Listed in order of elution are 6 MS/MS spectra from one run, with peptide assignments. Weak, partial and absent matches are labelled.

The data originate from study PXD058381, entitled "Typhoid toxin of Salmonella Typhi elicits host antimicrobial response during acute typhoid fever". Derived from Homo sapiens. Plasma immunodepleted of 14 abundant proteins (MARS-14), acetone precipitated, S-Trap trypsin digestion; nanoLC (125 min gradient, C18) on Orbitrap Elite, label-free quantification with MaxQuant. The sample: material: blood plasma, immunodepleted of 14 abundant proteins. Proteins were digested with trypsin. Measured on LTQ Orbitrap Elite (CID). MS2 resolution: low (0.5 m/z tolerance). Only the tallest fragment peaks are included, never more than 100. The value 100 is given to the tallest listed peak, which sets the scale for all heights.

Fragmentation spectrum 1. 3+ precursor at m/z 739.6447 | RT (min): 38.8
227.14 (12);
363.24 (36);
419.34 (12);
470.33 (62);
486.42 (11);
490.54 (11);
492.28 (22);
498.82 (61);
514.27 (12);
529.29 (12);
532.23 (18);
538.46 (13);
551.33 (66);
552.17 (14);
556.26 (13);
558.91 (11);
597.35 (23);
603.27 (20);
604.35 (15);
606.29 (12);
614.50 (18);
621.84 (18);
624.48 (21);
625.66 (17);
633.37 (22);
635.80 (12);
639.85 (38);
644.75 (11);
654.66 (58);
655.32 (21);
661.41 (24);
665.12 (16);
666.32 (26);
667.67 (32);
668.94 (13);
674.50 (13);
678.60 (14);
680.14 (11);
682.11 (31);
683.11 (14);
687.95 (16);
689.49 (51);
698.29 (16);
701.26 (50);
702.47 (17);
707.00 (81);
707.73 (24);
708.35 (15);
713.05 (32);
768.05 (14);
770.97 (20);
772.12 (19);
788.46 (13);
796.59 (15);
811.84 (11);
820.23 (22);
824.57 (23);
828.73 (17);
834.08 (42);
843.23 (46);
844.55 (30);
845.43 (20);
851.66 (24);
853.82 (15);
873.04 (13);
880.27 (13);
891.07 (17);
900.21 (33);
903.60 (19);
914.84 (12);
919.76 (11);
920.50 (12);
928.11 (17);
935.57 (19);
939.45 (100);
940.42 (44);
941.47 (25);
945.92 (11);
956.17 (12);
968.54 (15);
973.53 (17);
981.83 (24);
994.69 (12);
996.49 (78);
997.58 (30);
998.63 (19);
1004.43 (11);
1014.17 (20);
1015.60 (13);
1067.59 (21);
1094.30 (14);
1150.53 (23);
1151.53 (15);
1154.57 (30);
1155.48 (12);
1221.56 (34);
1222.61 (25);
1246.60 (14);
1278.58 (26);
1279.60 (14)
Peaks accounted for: 363.24 -> y3, 470.33 -> y8^2, 498.82 -> y9^2, 532.23 -> b9^2, 551.33 -> y5, 552.17 -> y5 iso1, 639.85 -> b12^2, 687.95 -> y13^2, 834.08 -> b15^2, 928.11 -> b17^2, 939.45 -> y8, 940.42 -> y8 iso1, 996.49 -> y9, 997.58 -> y9 iso1, 1150.53 -> b10, 1151.53 -> b10 iso1, 1154.57 -> y11, 1155.48 -> y11 iso1, 1221.56 -> b11, 1222.61 -> b11 iso1, 1278.58 -> b12, 1279.60 -> b12 iso1
Peptide call: KED(-h2o)SC(cam)QLGYSAGPC(cam)MGMTSR
Estimated confidence: 55%
Lower-ranked matches: KEDS(-h2o)C(cam)QLGYSAGPC(cam)MGMTSR, 25%; KE(-h2o)DSC(cam)QLGYSAGPC(cam)MGMTSR, 5%
These differ only in where the modification sits.
Organism: Homo sapiens | Measured neutral mass: 2215.912 Da

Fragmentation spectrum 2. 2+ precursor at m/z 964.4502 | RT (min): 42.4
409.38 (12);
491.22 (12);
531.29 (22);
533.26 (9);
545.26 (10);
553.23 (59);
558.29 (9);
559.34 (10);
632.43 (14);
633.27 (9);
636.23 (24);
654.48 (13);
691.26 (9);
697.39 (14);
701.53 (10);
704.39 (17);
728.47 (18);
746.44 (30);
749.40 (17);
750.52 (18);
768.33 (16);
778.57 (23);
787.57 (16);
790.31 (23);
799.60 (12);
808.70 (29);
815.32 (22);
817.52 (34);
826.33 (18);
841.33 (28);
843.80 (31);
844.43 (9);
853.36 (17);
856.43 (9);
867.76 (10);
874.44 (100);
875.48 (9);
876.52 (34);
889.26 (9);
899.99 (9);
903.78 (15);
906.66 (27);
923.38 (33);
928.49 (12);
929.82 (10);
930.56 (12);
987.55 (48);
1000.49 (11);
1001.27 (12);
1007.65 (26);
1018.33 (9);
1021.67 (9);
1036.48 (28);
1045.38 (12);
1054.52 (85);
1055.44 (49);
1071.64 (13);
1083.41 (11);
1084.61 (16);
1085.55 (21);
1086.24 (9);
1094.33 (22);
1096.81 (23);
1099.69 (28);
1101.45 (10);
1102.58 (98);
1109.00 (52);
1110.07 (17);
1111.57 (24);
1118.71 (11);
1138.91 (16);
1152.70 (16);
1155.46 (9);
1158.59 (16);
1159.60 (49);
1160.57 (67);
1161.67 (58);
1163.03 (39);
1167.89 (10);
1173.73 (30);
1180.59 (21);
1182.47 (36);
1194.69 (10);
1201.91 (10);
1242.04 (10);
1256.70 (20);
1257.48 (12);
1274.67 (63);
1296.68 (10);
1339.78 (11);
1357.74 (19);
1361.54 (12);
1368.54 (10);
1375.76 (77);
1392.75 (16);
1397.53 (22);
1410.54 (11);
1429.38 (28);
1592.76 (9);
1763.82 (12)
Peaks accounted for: 531.29 -> y5, 553.23 -> b6, 632.43 -> y6, 636.23 -> b7-H2O, 746.44 -> y7, 817.52 -> y8, 826.33 -> b9, 843.80 -> y17^2, 856.43 -> y9-H2O, 874.44 -> y9, 875.48 -> y9 iso1, 923.38 -> b10-H2O, 987.55 -> y10, 1036.48 -> b11-H2O, 1054.52 -> b11, 1055.44 -> b11 iso1, 1084.61 -> y11-H2O, 1085.55 -> y11-NH3, 1102.58 -> y11, 1111.57 -> b12, 1173.73 -> y12, 1182.47 -> b13, 1256.70 -> y13-H2O, 1274.67 -> y13, 1296.68 -> b14, 1357.74 -> y14-H2O, 1375.76 -> y14, 1592.76 -> b17-NH3, 1763.82 -> b19-H2O
Peptide call: D(-h2o)GSPDVTTADIGANTPDATK
Estimated confidence: 40%
Lower-ranked matches: DGS(-h2o)PDVTTADIGANTPDATK, 35%; DGSPD(-h2o)VTTADIGANTPDATK, 10%
These differ only in where the modification sits.
Organism: Homo sapiens | Measured neutral mass: 1926.886 Da

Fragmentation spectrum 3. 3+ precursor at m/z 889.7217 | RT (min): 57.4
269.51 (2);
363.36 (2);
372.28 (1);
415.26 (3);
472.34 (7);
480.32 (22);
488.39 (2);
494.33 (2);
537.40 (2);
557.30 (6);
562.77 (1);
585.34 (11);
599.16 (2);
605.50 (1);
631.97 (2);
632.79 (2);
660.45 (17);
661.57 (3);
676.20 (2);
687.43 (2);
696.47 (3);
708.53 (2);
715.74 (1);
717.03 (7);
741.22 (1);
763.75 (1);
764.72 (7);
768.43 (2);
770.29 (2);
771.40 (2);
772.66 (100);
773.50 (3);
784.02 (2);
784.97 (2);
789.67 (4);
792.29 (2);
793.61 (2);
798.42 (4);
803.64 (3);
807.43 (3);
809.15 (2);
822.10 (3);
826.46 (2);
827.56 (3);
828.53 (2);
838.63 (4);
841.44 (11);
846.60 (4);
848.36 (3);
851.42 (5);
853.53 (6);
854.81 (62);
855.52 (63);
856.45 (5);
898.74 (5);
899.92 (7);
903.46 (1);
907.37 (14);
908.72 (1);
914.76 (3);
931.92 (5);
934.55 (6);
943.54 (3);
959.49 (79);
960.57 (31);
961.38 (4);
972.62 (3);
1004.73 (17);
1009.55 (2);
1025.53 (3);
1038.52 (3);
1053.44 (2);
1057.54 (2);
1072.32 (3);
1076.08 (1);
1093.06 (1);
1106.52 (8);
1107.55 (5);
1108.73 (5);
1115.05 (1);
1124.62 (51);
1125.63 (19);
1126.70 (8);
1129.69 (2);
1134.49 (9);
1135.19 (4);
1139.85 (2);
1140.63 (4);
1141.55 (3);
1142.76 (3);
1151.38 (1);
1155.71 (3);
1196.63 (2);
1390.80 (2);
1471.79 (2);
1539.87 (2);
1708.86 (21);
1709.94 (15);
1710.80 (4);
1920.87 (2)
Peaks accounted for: no ion series assigned
Peptide call: unassigned
Measured neutral mass: 2666.143 Da

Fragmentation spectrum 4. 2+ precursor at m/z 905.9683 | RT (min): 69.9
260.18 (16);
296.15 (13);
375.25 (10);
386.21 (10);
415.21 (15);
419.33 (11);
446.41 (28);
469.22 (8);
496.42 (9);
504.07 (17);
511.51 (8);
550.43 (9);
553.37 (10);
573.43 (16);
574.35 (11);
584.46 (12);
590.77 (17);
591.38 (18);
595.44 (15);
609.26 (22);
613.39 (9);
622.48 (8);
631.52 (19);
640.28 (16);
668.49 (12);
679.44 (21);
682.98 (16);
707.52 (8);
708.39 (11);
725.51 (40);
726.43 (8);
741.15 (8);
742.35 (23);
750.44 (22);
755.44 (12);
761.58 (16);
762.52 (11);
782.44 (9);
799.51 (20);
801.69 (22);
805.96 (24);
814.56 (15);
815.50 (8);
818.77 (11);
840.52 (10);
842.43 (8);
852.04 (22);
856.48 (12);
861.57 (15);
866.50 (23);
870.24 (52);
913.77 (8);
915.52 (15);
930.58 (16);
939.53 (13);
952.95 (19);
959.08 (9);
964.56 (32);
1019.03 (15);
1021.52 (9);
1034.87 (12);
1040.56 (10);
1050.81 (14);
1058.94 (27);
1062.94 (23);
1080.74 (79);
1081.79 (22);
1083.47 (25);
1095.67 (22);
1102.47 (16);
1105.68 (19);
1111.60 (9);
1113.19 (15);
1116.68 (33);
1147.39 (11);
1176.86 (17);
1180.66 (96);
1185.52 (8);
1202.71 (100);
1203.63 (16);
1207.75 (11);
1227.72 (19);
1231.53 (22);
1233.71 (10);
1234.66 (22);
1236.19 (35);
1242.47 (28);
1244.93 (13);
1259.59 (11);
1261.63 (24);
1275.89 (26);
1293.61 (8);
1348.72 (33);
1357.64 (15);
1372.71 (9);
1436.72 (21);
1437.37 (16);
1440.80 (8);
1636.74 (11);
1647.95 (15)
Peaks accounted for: 496.42 -> b5, 553.37 -> y10^2, 591.38 -> b6-H2O, 609.26 -> b6, 755.44 -> y14^2, 761.58 -> y7, 805.96 -> y15^2, 856.48 -> y16^2, 866.50 -> b8, 1105.68 -> y10, 1202.71 -> y11, 1203.63 -> y11 iso1, 1372.71 -> y13
Peptide call: VTTHGLPC(cam)LAWASAQAK
Estimated confidence: 99%
Modifications: carbamidomethylation on C8 | Calculated mass: 1809.9196 Da | Bond coverage: 9 of 16 | Organism: Homo sapiens | Measured neutral mass: 1809.922 Da

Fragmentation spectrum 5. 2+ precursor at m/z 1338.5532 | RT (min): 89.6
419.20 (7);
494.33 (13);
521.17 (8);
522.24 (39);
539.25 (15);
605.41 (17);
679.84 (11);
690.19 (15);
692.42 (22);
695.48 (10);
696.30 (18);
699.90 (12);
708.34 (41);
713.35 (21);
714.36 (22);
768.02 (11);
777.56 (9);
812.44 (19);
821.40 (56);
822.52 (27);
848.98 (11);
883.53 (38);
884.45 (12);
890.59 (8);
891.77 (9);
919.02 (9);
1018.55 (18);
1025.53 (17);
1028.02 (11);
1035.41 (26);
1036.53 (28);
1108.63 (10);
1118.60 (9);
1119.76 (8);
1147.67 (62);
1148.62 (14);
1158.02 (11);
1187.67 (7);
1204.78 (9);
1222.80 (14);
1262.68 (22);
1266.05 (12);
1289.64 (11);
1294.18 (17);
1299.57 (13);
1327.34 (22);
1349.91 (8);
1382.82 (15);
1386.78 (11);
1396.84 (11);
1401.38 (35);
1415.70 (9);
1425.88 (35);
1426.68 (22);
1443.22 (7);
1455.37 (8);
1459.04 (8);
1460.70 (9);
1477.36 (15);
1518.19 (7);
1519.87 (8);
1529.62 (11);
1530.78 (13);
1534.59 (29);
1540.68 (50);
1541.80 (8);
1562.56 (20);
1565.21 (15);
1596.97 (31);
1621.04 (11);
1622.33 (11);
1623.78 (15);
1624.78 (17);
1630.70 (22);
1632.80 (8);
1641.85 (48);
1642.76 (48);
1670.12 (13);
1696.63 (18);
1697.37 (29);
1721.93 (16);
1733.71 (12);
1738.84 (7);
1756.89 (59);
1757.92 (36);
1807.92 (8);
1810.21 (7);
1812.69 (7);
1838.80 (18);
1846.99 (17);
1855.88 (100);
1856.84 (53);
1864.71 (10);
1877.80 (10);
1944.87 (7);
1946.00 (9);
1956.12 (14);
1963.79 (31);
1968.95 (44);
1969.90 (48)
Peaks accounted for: 494.33 -> a5, 522.24 -> b5, 708.34 -> b6, 713.35 -> y5, 812.44 -> y6, 821.40 -> b7, 822.52 -> b7 iso1, 883.53 -> y7, 884.45 -> y7 iso1, 1018.55 -> b9-NH3, 1035.41 -> b9, 1108.63 -> a10, 1118.60 -> b10-H2O, 1119.76 -> b10-H2O iso1, 1147.67 -> y9, 1148.62 -> y9 iso1, 1262.68 -> y10, 1425.88 -> y11, 1529.62 -> b13, 1540.68 -> y12, 1541.80 -> y12 iso1, 1623.78 -> y13-H2O, 1624.78 -> y13-NH3, 1630.70 -> b14, 1641.85 -> y13, 1642.76 -> y13 iso1, 1738.84 -> y14-H2O, 1756.89 -> y14, 1757.92 -> y14 iso1, 1838.80 -> y15-NH3, 1855.88 -> y15, 1856.84 -> y15 iso1, 1864.71 -> b16, 1963.79 -> b17, 1968.95 -> y16, 1969.90 -> y16 iso1
Peptide call: GN(-nh3)DDHWIVDTDYDTYAVQYSC(cam)R
Estimated confidence: 65%
Measured neutral mass: 2675.092 Da

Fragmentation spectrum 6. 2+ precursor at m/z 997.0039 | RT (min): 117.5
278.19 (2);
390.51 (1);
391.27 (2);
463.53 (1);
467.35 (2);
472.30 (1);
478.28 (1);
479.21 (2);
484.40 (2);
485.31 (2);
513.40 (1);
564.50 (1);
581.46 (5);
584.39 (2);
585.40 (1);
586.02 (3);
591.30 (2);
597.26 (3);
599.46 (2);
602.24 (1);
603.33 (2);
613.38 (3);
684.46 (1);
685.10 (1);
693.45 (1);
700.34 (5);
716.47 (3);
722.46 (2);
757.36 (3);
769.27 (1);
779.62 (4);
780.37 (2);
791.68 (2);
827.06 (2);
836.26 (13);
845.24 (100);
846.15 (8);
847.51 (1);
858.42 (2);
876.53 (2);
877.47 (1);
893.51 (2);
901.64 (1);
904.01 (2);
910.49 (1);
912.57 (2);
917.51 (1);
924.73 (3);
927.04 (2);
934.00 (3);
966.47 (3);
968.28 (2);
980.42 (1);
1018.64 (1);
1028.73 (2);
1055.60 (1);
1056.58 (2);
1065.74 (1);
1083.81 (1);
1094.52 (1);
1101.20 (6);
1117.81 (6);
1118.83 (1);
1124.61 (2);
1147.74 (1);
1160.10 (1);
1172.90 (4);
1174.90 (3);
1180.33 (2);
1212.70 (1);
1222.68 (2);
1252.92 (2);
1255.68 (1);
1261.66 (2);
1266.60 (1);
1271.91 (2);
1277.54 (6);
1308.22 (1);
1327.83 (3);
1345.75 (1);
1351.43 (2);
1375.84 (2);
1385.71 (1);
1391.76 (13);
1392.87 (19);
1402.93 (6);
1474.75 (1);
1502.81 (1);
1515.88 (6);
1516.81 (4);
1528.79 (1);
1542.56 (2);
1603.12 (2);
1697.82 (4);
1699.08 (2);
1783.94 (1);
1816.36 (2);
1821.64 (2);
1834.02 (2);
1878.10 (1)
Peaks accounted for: 391.27 -> y3, 485.31 -> b4-H2O, 591.30 -> y5, 716.47 -> b6, 722.46 -> y6, 779.62 -> y7, 836.26 -> y15-H2O^2, 845.24 -> y15^2, 1117.81 -> y10, 1118.83 -> y10 iso1, 1391.76 -> y12, 1402.93 -> b12, 1515.88 -> b13, 1516.81 -> b13 iso1, 1603.12 -> b14, 1697.82 -> b15-H2O
Peptide call: (fo)-IYPTVNC(cam)QPLGMISLMK
Estimated confidence: 85%
Modifications: formylation on the N-terminus and carbamidomethylation on C7 | Calculated mass: 1991.9883 Da | Bond coverage: 9 of 16 | Organism: Homo sapiens | Measured neutral mass: 1991.993 Da